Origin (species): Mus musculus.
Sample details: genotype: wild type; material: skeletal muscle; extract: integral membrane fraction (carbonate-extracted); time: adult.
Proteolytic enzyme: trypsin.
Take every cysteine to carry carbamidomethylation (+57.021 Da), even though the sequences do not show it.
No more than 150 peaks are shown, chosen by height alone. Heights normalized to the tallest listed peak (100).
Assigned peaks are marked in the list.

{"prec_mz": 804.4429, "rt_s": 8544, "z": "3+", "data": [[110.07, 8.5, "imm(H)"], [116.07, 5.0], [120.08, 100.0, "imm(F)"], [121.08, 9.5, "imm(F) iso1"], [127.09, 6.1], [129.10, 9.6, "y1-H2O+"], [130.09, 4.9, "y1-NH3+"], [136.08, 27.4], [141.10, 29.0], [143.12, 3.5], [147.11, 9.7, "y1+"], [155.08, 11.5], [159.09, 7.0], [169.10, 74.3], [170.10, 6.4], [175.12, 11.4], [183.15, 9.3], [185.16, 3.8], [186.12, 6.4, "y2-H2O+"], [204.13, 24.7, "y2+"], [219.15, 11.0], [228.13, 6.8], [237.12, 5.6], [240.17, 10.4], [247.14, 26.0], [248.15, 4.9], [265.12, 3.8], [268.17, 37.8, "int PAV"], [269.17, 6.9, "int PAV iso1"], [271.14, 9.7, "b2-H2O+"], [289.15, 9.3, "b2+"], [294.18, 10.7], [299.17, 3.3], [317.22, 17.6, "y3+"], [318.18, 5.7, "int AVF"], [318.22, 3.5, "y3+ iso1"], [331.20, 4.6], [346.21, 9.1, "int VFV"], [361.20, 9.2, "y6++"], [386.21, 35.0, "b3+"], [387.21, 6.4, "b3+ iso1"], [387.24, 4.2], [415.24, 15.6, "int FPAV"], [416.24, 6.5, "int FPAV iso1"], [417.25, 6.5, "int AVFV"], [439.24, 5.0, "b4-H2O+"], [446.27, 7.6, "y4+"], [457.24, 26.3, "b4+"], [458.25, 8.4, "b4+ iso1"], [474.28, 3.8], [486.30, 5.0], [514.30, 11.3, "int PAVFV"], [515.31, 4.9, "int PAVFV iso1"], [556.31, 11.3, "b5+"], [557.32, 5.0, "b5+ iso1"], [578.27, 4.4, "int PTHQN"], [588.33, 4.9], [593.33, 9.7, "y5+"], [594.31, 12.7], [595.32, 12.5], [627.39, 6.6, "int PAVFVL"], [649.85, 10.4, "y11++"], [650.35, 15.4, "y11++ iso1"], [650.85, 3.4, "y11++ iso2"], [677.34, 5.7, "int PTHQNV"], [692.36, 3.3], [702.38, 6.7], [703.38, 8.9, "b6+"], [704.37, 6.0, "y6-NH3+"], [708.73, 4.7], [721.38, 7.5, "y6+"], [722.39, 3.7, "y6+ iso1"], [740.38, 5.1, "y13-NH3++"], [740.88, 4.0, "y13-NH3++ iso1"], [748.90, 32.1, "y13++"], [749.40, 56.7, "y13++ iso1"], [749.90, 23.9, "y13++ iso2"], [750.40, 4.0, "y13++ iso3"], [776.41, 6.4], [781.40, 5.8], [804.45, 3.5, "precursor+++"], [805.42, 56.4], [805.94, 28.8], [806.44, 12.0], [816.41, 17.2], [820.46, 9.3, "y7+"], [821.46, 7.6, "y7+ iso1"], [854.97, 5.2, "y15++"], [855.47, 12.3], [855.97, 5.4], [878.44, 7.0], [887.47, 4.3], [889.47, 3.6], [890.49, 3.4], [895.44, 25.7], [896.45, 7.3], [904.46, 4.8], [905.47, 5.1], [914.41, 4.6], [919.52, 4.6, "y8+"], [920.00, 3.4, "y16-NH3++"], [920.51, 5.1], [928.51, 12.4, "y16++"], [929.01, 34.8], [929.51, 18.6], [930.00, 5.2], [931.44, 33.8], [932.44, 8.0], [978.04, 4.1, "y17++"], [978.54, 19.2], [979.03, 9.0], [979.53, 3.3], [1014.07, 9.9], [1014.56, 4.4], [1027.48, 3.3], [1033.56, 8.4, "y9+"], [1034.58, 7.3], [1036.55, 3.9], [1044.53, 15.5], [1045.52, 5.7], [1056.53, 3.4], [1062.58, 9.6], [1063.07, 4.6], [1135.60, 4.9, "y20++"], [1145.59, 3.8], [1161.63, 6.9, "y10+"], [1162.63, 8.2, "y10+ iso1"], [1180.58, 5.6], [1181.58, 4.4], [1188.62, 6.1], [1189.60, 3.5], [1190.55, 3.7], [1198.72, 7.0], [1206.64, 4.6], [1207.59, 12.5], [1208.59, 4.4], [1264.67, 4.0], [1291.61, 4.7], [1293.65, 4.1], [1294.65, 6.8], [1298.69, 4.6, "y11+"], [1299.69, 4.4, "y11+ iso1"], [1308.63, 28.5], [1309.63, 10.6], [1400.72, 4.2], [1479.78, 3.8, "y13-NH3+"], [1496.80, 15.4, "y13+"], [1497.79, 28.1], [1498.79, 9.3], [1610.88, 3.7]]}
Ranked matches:
1. (+27.99)-LFPAVFVLPTHQNVVQFELGK, probability 90%
Calculated mass: 2410.3049 Da; Backbone bonds with an ion: 18 of 20; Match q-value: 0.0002; Organism: Mus musculus; Precursor neutral mass: 2410.307 Da; Order taken from the database: V7-L8, P9-T10